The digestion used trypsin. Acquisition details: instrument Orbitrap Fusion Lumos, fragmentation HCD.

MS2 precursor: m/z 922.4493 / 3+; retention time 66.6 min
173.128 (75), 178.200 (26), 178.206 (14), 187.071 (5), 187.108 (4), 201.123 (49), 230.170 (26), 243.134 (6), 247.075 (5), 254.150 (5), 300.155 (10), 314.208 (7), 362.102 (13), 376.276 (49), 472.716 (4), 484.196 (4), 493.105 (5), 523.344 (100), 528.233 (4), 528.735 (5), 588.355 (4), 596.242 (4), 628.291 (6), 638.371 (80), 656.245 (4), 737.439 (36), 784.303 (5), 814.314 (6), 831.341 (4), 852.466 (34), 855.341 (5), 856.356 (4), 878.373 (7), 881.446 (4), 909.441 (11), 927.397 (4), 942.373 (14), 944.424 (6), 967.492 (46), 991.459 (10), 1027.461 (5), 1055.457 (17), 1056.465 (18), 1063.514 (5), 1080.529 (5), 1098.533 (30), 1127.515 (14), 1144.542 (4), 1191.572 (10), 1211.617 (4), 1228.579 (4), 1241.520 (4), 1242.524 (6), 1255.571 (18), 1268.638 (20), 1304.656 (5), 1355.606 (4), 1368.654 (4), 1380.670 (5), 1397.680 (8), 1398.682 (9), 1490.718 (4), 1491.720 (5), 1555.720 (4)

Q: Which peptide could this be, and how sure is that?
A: {"TVLSANADHM(ox)AQIEGLMDDVDFK(tmt)": "99%"}

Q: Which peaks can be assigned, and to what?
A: 376.276 -> y1, 523.344 -> y2, 638.371 -> y3, 737.439 -> y4, 852.466 -> y5, 967.492 -> y6, 1098.533 -> y7, 1211.617 -> y8, 1268.638 -> y9, 1397.680 -> y10, 201.123 -> b2, 314.208 -> b3, 909.441 -> b9, 1127.515 -> b11, 1255.571 -> b12, 628.291 -> b12^2+, 1368.654 -> b13, 1080.529 -> y7-18, 1063.514 -> b11-64, 1191.572 -> b12-64, 1304.656 -> b13-64, 1490.718 -> b15-64, 173.128 -> a2, 881.446 -> a9, 187.071 -> internal-AD, 243.134 -> internal-IE, 247.075 -> internal-MD, 300.155 -> internal-IEG, 362.102 -> internal-MDD, 484.196 -> internal-HM(ox)AQ, 230.170 -> cleaved tag, 1398.682 -> y10 M+1, 1491.720 -> b15-64 M+1

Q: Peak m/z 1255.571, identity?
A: The signal at m/z 1255.571 is annotated b12: the first 12 residues (TVLSANADHMAQ), charge 1+.

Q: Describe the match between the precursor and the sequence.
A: Error in ppm: +0.4 (calculated m/z 922.4490).

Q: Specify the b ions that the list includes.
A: b2, b3, b9, b11, b12 and b13.

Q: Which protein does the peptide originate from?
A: Hypoxia up-regulated protein 1 (Hyou1, Q9JKR6), residues 318 to 340.